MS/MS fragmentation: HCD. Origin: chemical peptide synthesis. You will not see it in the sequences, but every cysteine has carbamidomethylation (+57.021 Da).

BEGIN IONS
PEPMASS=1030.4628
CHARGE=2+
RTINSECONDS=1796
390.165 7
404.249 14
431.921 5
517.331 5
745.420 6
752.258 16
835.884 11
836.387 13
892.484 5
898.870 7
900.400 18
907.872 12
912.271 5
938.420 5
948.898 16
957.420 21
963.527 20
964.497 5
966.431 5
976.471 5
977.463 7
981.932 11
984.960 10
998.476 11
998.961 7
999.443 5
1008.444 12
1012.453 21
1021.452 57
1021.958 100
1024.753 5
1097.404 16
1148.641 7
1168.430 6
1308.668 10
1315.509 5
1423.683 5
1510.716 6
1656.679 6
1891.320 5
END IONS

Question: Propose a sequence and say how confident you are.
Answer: PYECSDCGKAFNNLSAVK [confident]

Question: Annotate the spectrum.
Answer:
390.165,b3
404.249,y4
517.331,y5
745.420,y7
752.258,b6
835.884,y15 2+
836.387,y15 2+ 13C
892.484,y8
898.870,b16-H2O 2+
900.400,y16 2+
907.872,b16 2+
912.271,b7
948.898,b17-NH3 2+
957.420,b17 2+
963.527,y9
981.932,y17 2+
1021.452,precursor-H2O 2+
1021.958,precursor-NH3 2+
1097.404,b9
1148.641,y11
1168.430,b10
1308.668,y12
1315.509,b11
1423.683,y13
1510.716,y14
1656.679,b14

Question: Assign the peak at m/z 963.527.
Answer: That peak, m/z 963.527, is y9: the last 9 residues (AFNNLSAVK), charge 1+.

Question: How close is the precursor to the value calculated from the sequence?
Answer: Using the theoretical m/z of 1030.4642, one obtains an error of -1.4 ppm.

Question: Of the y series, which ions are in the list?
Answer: y4, y5, y7, y8, y9, y11, y12, y13, y14, y15, y16 and y17.